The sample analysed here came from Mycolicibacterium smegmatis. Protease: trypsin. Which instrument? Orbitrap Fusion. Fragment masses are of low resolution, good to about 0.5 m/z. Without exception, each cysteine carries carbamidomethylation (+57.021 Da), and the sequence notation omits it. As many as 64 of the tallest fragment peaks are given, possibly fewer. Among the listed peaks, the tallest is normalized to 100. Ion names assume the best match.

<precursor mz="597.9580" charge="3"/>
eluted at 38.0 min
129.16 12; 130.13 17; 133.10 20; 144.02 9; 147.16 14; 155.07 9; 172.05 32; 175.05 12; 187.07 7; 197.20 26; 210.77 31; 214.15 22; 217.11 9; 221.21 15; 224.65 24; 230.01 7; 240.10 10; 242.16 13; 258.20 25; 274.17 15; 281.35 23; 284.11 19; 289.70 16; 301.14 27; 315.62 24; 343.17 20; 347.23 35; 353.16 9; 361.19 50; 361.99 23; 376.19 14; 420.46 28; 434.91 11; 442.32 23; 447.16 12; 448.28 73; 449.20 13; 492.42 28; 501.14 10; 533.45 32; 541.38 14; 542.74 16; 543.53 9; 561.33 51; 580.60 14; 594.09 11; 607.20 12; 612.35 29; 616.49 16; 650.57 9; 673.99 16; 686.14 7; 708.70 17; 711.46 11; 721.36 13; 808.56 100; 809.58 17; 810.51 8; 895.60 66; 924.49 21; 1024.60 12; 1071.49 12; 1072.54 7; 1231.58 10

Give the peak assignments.
129.16 is y1-H2O; 130.13 is y1-NH3; 147.16 is y1; 214.15 is b2; 258.20 is y2-NH3; 281.35 is b5^2 or y5^2; 361.19 is b6^2; 376.19 is y3; 434.91 is b7^2; 447.16 is y4; 448.28 is b4; 449.20 is b4 M+1; 492.42 is b8^2; 542.74 is b9^2; 561.33 is y5 or b5; 616.49 is y10^2 or b10^2; 721.36 is b6; 924.49 is y8; 1071.49 is y9; 1072.54 is y9 M+1; 1231.58 is y10 or b10

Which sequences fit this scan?
1. GRPHLCFDTFNATQK (99%)

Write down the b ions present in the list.
b2, b4, b6, b7, b8 and b9.